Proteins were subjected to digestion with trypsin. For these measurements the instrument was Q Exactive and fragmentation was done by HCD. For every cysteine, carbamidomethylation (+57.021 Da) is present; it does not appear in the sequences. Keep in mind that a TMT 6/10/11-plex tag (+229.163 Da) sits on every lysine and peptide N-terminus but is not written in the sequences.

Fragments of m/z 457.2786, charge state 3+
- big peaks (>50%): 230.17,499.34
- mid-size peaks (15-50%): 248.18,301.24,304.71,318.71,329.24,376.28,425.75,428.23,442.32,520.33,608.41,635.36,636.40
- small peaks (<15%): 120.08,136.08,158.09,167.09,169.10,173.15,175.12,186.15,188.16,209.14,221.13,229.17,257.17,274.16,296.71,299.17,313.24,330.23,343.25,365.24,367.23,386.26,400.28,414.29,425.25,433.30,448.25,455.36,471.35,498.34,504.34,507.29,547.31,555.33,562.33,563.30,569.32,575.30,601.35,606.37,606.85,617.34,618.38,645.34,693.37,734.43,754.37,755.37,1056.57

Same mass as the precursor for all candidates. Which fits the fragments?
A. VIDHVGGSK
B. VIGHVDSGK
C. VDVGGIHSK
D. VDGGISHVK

(B)

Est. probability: 99%
Ions assigned: {"y1": 376.28, "y2": 433.30, "y3": 520.33, "y4": 635.36, "y5": 734.43, "b1": 329.24, "b2": 442.32, "b3": 499.34, "b4": 636.40, "b4++": 318.71, "b6++": 425.75, "y4-H2O": 617.34, "a1": 301.24, "a3": 471.35, "a4": 608.41, "whole tag": 230.17}